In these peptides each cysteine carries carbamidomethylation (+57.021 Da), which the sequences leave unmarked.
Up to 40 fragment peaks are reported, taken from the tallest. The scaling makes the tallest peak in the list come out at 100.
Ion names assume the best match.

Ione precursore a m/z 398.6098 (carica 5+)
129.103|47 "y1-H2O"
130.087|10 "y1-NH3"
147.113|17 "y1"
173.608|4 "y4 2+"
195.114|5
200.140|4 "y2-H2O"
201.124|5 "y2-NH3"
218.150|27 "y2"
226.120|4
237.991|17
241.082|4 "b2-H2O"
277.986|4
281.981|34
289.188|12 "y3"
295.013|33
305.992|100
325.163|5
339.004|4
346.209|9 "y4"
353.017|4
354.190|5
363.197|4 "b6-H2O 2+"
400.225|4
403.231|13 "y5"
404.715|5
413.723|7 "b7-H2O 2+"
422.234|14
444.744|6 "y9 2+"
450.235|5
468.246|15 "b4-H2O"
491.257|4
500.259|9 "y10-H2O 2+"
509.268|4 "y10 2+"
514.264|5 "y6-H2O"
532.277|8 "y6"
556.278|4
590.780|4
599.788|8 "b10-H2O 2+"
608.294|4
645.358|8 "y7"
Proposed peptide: EEKVKETQEDKLEGGAAK
Est. probability: 99%
Competing matches: nothing close
Elemental formula: C83H141N23O33; Precursor error: +3.2 ppm; Intensity explained: 47%; Backbone bonds with an ion: 9 of 17; Organism: Homo sapiens; Neutral mass: 1988.013 Da

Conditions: Organism: Homo sapiens. Protease: trypsin. MS2 fragmentation method: HCD.